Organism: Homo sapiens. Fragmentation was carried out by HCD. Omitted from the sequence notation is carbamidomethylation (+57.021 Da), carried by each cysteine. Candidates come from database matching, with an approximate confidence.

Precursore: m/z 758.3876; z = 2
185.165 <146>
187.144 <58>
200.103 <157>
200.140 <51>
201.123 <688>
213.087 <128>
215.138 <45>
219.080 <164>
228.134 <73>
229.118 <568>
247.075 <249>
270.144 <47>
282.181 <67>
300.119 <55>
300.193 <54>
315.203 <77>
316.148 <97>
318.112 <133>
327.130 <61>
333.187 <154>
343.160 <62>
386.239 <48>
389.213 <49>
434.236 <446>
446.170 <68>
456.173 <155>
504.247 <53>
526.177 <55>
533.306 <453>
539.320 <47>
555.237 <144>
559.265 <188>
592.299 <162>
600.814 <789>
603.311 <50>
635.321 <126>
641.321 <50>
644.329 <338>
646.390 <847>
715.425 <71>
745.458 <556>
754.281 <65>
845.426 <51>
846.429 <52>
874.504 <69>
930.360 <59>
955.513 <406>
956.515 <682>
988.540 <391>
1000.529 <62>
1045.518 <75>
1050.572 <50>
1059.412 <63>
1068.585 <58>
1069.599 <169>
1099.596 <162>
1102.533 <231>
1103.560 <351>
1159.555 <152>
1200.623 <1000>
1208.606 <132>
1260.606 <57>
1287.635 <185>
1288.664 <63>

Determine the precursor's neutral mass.
1514.761 Da, from (m/z − 1.00728) × 2.

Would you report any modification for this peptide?
No reportable modification.

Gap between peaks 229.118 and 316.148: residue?
The gap amounts to 87.030; the matching residue is serine (S) at residue mass 87.032.

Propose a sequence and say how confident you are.
DLSPDNEVLVTASR
Match confidence: firm

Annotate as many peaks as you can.
333.19 = y_3; 434.24 = y_4; 533.31 = y_5; 646.39 = y_6; 745.46 = y_7; 874.50 = y_8; 988.54 = y_9; 1103.56 = y_10; 1200.62 = y_11; 600.81 = y_11^2+; 1287.64 = y_12; 644.33 = y_12^2+; 229.12 = b_2; 316.15 = b_3; 592.30 = y_11-17^2+; 635.32 = y_12-18^2+; 754.28 = b_7-17; 201.12 = a_2; 213.09 = int(PD); 300.12 = int(SPD); 327.13 = int(PDN); 343.16 = int(NEV); 456.17 = int(PDNE); 555.24 = int(PDNEV)

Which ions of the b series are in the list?
b2 and b3.

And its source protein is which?
Transducin beta-like protein 3 (TBL3, Q12788), residues 73 to 86.